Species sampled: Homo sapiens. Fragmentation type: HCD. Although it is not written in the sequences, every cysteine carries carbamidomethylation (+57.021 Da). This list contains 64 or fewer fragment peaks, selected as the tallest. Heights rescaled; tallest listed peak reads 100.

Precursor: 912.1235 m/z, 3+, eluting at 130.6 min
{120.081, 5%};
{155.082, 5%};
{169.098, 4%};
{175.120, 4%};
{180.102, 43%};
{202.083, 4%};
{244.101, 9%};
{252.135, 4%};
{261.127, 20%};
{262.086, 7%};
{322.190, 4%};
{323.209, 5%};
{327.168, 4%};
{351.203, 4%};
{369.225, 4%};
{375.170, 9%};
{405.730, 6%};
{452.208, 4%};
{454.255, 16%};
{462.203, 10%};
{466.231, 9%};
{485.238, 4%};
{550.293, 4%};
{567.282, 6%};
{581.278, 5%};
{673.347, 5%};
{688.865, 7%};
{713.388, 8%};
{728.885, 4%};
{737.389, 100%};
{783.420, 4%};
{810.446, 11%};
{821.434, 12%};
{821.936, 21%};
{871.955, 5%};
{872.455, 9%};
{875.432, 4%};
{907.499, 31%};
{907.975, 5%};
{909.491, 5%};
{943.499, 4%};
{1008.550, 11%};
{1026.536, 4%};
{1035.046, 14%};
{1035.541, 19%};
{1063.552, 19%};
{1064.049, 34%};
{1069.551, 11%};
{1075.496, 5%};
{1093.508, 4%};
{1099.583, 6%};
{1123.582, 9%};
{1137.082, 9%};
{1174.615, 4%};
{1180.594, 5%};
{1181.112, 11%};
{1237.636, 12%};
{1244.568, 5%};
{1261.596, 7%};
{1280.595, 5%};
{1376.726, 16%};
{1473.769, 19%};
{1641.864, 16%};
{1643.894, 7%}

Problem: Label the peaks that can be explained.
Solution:
713.388,y6
810.446,y7
405.730,y7^2
907.499,y8
454.255,y8^2
1008.550,y9
1123.582,y10
1376.726,y13
688.865,y13^2
1473.769,y14
737.389,y14^2
1641.864,y16
821.434,y16^2
871.955,y17^2
1035.046,y21^2
1063.552,y22^2
1137.082,y23^2
1180.594,y24^2
1237.636,y25^2
261.127,b2
375.170,b3
462.203,b4
1093.508,b11
1261.596,b13
728.885,y14-NH3^2
1026.536,y21-NH3^2
1075.496,b11-H2O
1244.568,b13-NH3
155.082,GP internal
169.098,PA internal
202.083,NS internal
252.135,PPG internal
262.086,M[+15.9949]N internal
327.168,PSAA internal
351.203,PPGV internal
466.231,PPGVD internal
567.282,PPGVDT internal
120.081,imm F
821.936,y16^2 M+1
872.455,y17^2 M+1
1035.541,y21^2 M+1
1064.049,y22^2 M+1

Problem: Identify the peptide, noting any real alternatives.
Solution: IM[+15.9949]NSFGPSAATPAPPGVDTPPPSRPEK
Confidence: 99%
Alternatives: nothing close

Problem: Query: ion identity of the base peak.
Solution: The peak at m/z 737.389 comes from y14^2, that is, the last 14 residues (PPGVDTPPPSRPEK), charge 2+.

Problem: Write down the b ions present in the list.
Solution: b2, b3, b4, b11 and b13.

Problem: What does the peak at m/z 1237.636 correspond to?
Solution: The signal at m/z 1237.636 corresponds to y25^2, namely the last 25 residues (NSFGPSAATPAPPGVDTPPPSRPEK), charge 2+.